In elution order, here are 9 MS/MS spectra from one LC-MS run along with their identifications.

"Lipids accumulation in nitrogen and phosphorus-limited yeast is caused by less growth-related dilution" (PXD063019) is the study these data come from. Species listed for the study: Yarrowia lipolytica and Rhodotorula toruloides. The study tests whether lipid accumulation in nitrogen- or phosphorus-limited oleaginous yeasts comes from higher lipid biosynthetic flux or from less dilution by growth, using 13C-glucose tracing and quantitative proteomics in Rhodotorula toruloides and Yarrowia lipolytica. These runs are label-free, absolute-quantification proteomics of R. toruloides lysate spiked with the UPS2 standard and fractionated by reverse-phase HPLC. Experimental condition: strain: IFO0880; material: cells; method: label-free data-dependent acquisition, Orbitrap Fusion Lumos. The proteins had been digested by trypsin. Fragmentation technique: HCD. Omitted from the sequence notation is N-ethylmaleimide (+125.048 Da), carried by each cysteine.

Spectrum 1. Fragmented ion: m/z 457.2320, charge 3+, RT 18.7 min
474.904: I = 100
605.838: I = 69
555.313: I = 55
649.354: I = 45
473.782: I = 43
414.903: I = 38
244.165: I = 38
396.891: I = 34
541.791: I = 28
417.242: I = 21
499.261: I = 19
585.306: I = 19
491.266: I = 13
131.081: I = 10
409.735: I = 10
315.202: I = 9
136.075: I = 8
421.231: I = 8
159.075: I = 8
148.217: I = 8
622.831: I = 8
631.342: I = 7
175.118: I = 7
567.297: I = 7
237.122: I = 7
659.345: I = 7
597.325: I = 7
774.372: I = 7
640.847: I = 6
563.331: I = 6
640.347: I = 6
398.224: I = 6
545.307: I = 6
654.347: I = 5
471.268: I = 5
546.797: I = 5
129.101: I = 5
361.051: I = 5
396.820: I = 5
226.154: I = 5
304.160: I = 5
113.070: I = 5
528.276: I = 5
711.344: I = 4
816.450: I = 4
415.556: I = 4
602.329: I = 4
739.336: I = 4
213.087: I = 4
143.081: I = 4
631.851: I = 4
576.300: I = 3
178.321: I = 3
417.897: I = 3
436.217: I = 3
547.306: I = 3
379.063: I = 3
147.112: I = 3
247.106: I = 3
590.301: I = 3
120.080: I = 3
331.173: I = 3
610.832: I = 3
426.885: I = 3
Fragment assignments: 417.242 [y3], 499.261 [b5], 585.306 [y5-17], 175.118 [y1], 659.345 [y6], 774.372 [y7], 545.307 [y4], 471.268 [a5], 304.160 [y2], 528.276 [y4-17], 711.344 [b7], 602.329 [y5], 436.217 [y8^2+], 331.173 [b3]
Top candidate: SSRPAPDGGQLER (prob. 0.90)
Theoretical neutral mass: 1368.6746 Da
Precursor mass error: -0.3 ppm
Order taken from the database: S1-R3, P4-A5

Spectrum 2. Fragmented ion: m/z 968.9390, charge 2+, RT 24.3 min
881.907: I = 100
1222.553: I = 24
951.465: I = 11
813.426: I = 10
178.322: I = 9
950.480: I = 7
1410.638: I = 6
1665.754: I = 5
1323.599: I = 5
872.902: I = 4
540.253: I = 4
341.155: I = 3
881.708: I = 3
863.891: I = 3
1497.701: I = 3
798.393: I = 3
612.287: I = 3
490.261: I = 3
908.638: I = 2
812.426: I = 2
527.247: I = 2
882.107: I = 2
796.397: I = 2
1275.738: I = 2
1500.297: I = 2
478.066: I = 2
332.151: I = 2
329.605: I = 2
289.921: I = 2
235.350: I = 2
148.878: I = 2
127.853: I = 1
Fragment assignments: 881.907 [y18^2+], 1222.553 [y12], 1410.638 [y14], 1665.754 [y17], 1323.599 [y13], 872.902 [y18-18^2+], 490.261 [y4], 527.247 [b6]
Top candidate: SSPPASSTPSSSTSADEVSR (prob. 0.90)
Theoretical neutral mass: 1935.8658 Da
Precursor mass error: -1.2 ppm
Order taken from the database: P4-S6, P9-D16, E17-R20

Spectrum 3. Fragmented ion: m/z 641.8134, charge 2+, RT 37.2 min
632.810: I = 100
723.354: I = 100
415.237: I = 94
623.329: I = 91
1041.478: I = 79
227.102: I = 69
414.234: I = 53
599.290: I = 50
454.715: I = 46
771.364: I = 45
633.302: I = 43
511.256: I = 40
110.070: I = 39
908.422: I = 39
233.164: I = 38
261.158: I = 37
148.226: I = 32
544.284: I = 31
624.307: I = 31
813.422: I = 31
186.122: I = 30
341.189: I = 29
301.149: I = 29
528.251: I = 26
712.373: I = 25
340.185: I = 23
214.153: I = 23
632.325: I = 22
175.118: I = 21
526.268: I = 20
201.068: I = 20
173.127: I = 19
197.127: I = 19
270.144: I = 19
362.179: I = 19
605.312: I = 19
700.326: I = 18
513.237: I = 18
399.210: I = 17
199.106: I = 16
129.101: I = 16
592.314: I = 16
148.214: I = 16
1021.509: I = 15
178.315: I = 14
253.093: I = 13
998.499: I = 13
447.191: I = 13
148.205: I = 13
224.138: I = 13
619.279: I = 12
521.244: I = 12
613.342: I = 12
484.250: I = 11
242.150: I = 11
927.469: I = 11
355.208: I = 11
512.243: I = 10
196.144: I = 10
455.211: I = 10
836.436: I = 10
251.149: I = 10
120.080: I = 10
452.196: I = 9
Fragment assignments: 632.810 [precursor-18^2+], 1041.478 [y8], 599.290 [y5], 633.302 [precursor-17^2+], 110.070 [imm(H)], 813.422 [y7], 528.251 [y4], 712.373 [y6], 214.153 [a2], 175.118 [y1], 399.210 [y3], 224.138 [b2-18], 521.244 [y8^2+], 242.150 [b2], 452.196 [b3-18]
Top candidate: QLCTLAEHSR (prob. 0.99)
Theoretical neutral mass: 1281.6136 Da
Precursor mass error: -1.0 ppm
Order taken from the database: Q1-L2, H8-S9

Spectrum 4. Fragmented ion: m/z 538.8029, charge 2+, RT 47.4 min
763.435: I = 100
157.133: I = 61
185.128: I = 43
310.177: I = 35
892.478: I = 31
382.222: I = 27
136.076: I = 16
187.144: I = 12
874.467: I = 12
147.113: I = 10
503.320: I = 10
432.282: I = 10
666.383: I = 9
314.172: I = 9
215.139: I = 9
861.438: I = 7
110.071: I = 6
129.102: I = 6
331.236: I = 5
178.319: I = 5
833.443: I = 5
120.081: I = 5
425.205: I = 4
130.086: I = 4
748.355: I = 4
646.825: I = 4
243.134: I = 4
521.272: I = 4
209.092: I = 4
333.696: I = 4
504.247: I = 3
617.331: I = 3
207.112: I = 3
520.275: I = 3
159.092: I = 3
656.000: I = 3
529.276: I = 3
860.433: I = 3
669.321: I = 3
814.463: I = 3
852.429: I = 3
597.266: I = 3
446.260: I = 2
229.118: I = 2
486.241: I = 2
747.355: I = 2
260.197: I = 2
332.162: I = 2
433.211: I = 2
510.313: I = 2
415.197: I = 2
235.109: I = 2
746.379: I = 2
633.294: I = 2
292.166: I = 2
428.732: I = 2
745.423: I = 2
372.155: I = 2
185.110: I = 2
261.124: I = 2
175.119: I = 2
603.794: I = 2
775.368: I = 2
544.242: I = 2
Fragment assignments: 763.435 [y7], 157.133 [a2], 185.128 [b2], 892.478 [y8], 382.222 [y7^2+], 136.076 [imm(Y)], 874.467 [y8-18], 147.113 [y1], 503.320 [y5], 432.282 [y4], 666.383 [y6], 314.172 [b3], 215.139 [internal LE-28], 129.102 [y1-18], 331.236 [y3], 130.086 [y1-17], 243.134 [internal LE], 333.696 [y6^2+], 504.247 [internal PYATA], 617.331 [internal PYATAL], 207.112 [internal YA-28], 260.197 [y2], 332.162 [internal PYA], 433.211 [internal PYAT], 235.109 [internal YA], 746.379 [b7], 745.423 [y7-18], 261.124 [internal PY]
Top candidate: ALEPYATALK (prob. 0.99)
Theoretical neutral mass: 1075.5914 Da
Precursor mass error: -0.1 ppm
Order taken from the database: A1-L2

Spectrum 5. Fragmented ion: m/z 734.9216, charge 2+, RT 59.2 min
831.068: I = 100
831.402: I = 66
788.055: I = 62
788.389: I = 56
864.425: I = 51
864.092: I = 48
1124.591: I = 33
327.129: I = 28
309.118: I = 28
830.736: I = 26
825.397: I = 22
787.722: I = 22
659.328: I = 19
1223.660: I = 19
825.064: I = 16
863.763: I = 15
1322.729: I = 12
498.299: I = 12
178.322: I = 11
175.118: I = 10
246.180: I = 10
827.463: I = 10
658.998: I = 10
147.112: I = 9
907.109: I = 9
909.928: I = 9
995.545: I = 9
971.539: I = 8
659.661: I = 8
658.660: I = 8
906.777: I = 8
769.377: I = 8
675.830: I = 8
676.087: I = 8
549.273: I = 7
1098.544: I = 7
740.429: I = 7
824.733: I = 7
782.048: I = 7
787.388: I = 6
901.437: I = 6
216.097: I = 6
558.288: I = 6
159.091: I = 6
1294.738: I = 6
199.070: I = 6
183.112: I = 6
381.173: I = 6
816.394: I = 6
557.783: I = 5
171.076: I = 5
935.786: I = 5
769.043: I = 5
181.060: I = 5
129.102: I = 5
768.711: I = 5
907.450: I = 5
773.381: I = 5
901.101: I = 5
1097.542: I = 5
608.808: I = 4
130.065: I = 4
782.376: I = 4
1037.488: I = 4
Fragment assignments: 1124.591 [b10], 1223.660 [b11], 1322.729 [b12], 498.299 [b4], 246.180 [y2], 827.463 [b7], 147.112 [y1], 995.545 [b9], 971.539 [y9], 740.429 [b6], 1294.738 [a12], 129.102 [y1-18]
Top candidate: RLIDLESPAEVVK (prob. 0.90)
Theoretical neutral mass: 1467.8297 Da
Precursor mass error: -0.7 ppm
Order taken from the database: R1-D4, L5-E6, P8-A9

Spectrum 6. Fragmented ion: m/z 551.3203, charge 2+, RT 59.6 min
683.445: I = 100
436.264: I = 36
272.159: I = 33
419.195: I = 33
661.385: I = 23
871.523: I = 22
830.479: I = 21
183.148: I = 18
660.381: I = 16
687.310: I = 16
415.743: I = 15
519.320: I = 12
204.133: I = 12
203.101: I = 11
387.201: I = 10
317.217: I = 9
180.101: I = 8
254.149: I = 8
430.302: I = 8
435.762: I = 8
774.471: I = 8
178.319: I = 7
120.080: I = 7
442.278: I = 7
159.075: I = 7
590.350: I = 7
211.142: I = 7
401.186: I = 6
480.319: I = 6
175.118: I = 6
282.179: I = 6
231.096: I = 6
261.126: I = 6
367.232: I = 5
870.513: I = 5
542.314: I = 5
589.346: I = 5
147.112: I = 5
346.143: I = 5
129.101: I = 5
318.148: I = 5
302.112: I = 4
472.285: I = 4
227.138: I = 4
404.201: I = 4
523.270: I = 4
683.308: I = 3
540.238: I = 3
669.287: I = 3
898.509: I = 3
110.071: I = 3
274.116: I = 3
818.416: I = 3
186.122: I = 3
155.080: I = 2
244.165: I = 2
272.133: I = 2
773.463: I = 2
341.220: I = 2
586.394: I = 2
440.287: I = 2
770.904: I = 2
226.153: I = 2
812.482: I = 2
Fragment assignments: 683.445 [y7], 272.159 [b3], 419.195 [b4], 830.479 [y8], 415.743 [y8^2+], 519.320 [precursor-64^2+], 204.133 [y2], 317.217 [y3], 254.149 [b3-18], 430.302 [y4], 159.075 [b2], 401.186 [b4-18], 480.319 [internal PGVLL], 261.126 [internal LM[+15.9949]], 367.232 [internal PGVL], 542.314 [precursor-18^2+], 147.112 [y1], 129.101 [y1-18], 318.148 [internal GLM[+15.9949]], 472.285 [y9^2+], 898.509 [b9], 186.122 [y2-18], 155.080 [internal PG], 244.165 [a3], 586.394 [y6], 440.287 [y9-64^2+]
Top candidate: TGLM[+15.9949]PGVLLGK (prob. 0.99)
Theoretical neutral mass: 1100.6264 Da
Precursor mass error: -0.3 ppm
Order taken from the database: T1-G2, G6-V7
Likely co-fragmented peptide: TEPIAFPAVR, 2+, precursor 550.81. Ions: 175.118 [y1], 231.096 [b2], 442.278 [y4], 589.346 [y5], 660.381 [y6], 773.463 [y7], 870.513 [y8]

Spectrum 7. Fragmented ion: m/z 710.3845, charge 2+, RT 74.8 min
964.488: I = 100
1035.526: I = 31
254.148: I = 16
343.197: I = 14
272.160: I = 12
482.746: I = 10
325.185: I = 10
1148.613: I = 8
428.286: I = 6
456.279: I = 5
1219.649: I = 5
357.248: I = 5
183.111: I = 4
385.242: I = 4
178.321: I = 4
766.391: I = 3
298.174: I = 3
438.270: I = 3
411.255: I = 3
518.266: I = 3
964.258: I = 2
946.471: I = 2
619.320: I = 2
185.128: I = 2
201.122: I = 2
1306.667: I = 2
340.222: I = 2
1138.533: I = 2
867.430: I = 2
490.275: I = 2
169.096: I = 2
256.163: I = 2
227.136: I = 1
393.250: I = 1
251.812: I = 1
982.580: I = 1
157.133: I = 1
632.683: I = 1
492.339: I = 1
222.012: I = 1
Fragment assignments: 964.488 [y8], 1035.526 [y9], 254.148 [b3-18], 343.197 [internal SALA], 272.160 [b3], 482.746 [y8^2+], 1148.613 [b11], 428.286 [a5], 456.279 [b5], 1219.649 [y11], 357.248 [a4], 183.111 [b2-18], 385.242 [b4], 766.391 [y6], 438.270 [b5-18], 518.266 [y9^2+], 946.471 [y8-18], 619.320 [y5], 185.128 [internal AL], 201.122 [b2], 1306.667 [y12], 867.430 [y7], 490.275 [y4], 169.096 [internal AP], 256.163 [internal ALA], 157.133 [internal AL-28]
Top candidate: LSALAPTFEFAPR (prob. 0.99)
Theoretical neutral mass: 1418.7558 Da
Precursor mass error: -1.0 ppm
Order taken from the database: F10-A11, P12-R13

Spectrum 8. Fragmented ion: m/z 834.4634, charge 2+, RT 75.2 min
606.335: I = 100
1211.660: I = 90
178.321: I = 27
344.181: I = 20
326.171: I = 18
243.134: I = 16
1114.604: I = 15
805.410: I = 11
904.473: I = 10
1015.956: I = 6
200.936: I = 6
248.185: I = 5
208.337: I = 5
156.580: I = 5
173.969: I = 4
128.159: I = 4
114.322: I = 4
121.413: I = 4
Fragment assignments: 606.335 [y11^2+], 1211.660 [y11], 344.181 [b3], 326.171 [b3-18], 243.134 [b2], 1114.604 [y10], 805.410 [y7], 904.473 [y8]
Top candidate: LETLPPIVSATEIER (prob. 0.90)
Theoretical neutral mass: 1666.9142 Da
Precursor mass error: -1.1 ppm
Order taken from the database: L1-E2, P6-I7, S9-R15

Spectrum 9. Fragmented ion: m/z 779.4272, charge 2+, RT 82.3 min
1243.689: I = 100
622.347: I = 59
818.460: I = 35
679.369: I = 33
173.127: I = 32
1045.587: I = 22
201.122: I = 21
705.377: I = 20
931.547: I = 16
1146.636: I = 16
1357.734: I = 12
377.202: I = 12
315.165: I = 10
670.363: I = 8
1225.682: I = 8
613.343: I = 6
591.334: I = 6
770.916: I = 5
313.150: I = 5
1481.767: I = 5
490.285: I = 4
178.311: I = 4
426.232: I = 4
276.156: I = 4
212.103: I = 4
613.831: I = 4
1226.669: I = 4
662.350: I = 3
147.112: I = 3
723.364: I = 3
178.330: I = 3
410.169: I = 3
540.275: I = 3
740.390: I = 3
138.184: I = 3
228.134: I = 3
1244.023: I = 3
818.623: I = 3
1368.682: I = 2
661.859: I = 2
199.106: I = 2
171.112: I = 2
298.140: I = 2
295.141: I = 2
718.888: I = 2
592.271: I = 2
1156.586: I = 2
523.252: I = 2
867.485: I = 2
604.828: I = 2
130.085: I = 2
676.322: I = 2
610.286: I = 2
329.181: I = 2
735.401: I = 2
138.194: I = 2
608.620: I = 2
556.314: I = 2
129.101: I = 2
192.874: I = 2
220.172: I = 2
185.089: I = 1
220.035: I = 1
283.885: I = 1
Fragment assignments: 1243.689 [y11], 622.347 [y11^2+], 818.460 [y7], 679.369 [y12^2+], 173.127 [a2], 1045.587 [y9], 201.122 [b2], 705.377 [y6], 931.547 [y8], 1146.636 [y10], 1357.734 [y12], 377.202 [y3], 315.165 [b3], 670.363 [y12-18^2+], 1225.682 [y11-18], 613.343 [y11-18^2+], 591.334 [y5], 770.916 [precursor-17^2+], 313.150 [internal NPT], 490.285 [y4], 426.232 [internal LNPT], 276.156 [y2], 212.103 [internal NP], 613.831 [y11-17^2+], 1226.669 [y11-17], 147.112 [y1], 723.364 [b7-17], 740.390 [b7], 228.134 [internal LN], 199.106 [internal PT], 171.112 [internal PT-28], 298.140 [b3-17], 295.141 [internal NPT-18], 130.085 [y1-17], 610.286 [b6-17], 329.181 [internal TNL], 129.101 [y1-18]
Top candidate: SLNPTNLLNTLTEK (prob. 0.99)
Theoretical neutral mass: 1556.8410 Da
Precursor mass error: -0.7 ppm
Order taken from the database: S1-L2